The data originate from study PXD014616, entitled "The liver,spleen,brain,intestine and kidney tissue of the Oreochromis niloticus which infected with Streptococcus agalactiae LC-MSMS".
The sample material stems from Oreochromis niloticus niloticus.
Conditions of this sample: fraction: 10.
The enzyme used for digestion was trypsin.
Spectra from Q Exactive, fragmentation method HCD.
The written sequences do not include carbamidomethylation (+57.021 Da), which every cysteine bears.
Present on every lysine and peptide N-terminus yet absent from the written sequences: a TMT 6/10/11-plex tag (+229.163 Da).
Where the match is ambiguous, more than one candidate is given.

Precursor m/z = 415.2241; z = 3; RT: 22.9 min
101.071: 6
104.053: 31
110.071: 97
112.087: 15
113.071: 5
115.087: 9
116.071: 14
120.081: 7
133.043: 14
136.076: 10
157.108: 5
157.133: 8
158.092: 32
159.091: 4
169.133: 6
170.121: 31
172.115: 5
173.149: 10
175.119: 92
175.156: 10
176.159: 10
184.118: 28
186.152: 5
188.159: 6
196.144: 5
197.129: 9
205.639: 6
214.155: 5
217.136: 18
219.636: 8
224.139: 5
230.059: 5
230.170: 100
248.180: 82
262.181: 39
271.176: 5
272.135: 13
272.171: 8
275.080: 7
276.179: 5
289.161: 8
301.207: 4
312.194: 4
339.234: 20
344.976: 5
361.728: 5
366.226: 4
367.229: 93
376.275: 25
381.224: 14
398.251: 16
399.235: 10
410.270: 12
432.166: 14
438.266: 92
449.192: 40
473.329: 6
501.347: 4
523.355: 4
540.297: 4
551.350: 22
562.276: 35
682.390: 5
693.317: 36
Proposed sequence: HAIMICNR (confidence 99%)
Modified residues: only the fixed ones
Chemical formula: C49[13C]4H91N16[15N]O13S2
Explained intensity: 66%
Bonds covered: 7 of 7
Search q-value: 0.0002
Taxon: Oreochromis niloticus
Neutral mass: 1242.650 Da
Residues whose order the peaks leave open: none
Identified fragments: 230.170 [whole tag], 110.071 [imm(H)], 367.229 [b1], 175.119 [y1], 438.266 [b2], 449.192 [y3], 693.317 [y5], 562.276 [y4], 158.092 [y1-NH3], 104.053 [imm(M)], 184.118 [b1²⁺], 551.350 [b3], 339.234 [a1], 112.087 [imm(R-NH3)], 133.043 [imm(C(cam))], 432.166 [y3-NH3], 272.135 [y2-NH3], 410.270 [a2], 219.636 [b2²⁺], 289.161 [y2], 275.080 [int. CN], 276.179 [b3²⁺], 157.108 [y1-H2O], 682.390 [b4], 523.355 [a3]